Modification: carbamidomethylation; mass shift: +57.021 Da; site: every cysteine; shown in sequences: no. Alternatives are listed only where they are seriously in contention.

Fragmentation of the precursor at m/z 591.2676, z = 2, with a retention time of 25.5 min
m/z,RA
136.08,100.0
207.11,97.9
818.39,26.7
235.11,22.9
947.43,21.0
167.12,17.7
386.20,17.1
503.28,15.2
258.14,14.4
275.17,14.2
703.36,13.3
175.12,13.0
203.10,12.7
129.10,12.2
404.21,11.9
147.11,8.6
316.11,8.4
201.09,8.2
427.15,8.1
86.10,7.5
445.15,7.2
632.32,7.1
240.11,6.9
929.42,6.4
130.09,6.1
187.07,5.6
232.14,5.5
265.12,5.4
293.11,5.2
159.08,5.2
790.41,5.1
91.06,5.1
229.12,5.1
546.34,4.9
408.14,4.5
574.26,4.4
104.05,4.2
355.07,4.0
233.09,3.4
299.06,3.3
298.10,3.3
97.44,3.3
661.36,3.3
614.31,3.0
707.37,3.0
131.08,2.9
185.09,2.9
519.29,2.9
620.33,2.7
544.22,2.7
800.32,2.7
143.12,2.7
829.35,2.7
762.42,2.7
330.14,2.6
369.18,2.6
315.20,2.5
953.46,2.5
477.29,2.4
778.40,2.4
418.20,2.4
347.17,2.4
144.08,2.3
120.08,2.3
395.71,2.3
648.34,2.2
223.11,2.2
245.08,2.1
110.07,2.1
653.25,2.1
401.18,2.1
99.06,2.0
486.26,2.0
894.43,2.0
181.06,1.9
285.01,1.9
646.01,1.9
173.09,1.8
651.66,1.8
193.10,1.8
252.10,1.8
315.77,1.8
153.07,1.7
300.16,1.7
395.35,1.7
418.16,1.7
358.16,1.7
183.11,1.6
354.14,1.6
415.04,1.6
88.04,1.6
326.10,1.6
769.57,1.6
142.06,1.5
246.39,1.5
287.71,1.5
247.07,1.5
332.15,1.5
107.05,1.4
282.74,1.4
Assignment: AYEDAEVEQK
Assignment confidence: 99%
Alternative assignments: none
Modified residues: none
Monoisotopic mass: 1180.5248 Da
Precursor error: -3.5 ppm
Bond coverage: 8 of 9
From protein: Large ribosomal subunit protein eL14 domain-containing protein (LOC112277028, A0A7I4CKJ0)
Protein positions: 75-84
Observed mass: 1180.521 Da
Stretches of unproven order: A1-Y2
Peaks accounted for: 88.04 -> imm. D | 129.10 -> y1-H2O+ | 136.08 -> imm. Y | 147.11 -> y1+ | 159.08 -> DA-CO internal | 173.09 -> AE-CO internal | 187.07 -> DA internal | 201.09 -> AE internal | 207.11 -> a2+ | 229.12 -> EV internal | 235.11 -> b2+ | 245.08 -> ED internal | 258.14 -> y2-NH3+ | 265.12 -> YE-CO internal | 275.17 -> y2+ | 293.11 -> YE internal | 298.10 -> EDA-H2O internal | 300.16 -> AEV internal | 316.11 -> EDA internal | 358.16 -> EVE internal | 386.20 -> y3-H2O+ | 404.21 -> y3+ | 408.14 -> YED internal | 445.15 -> EDAE internal | 486.26 -> y4-NH3+ | 503.28 -> y4+ | 614.31 -> y5-H2O+ | 632.32 -> y5+ | 703.36 -> y6+ | 818.39 -> y7+ | 929.42 -> y8-H2O+ | 947.43 -> y8+

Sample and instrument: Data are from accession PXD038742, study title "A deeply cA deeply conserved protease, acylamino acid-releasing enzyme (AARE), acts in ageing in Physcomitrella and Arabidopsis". Recorded for this sample: organism: Physcomitrella patens. Digested with trypsin. Which instrument? Q Exactive.